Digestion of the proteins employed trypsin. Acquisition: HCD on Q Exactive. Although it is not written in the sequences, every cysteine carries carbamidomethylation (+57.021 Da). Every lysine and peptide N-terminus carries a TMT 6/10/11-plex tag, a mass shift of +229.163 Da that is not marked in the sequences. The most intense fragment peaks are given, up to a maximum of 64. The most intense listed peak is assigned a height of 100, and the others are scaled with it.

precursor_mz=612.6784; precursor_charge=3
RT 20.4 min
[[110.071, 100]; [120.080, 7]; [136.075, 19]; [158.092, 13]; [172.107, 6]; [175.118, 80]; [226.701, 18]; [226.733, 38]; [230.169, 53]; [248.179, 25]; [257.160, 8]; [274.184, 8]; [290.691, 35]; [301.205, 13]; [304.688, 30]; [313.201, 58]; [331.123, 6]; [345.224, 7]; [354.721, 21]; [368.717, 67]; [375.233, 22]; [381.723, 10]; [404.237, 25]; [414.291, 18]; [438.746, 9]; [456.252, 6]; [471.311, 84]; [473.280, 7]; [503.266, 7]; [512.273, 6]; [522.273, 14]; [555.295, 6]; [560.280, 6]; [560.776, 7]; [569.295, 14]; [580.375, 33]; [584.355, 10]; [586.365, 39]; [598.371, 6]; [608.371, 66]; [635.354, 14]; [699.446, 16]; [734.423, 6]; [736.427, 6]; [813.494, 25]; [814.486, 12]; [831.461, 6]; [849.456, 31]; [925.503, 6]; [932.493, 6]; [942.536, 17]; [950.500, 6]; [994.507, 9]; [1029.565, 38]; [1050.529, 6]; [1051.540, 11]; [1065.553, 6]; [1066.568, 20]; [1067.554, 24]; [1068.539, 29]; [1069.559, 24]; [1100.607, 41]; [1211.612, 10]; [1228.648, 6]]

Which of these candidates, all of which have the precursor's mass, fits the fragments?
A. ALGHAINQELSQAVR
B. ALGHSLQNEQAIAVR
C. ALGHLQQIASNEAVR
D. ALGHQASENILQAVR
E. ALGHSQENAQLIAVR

D, peptide ALGHQASENILQAVR.

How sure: secure, 99%
Annotation: 175.118 y1, 274.184 y2, 345.224 y3, 473.280 y4, 586.365 y5, 699.446 y6, 813.494 y7, 942.536 y8, 1029.565 y9, 1100.607 y10, 1228.648 y11, 301.205 b1, 414.291 b2, 471.311 b3, 608.371 b4, 304.688 b4(2+), 736.427 b5, 368.717 b5(2+), 404.237 b6(2+), 512.273 b8(2+), 569.295 b9(2+), 831.461 b14(2+), 158.092 y1-17, 257.160 y2-17, 456.252 y4-17, 925.503 y8-17, 1211.612 y11-17, 438.746 b7-18(2+), 503.266 b8-18(2+), 560.280 b9-18(2+), 560.776 b9-17(2+), 580.375 a4, 331.123 int. SEN, 110.071 imm. H, 230.169 whole tag, 814.486 y7 isotope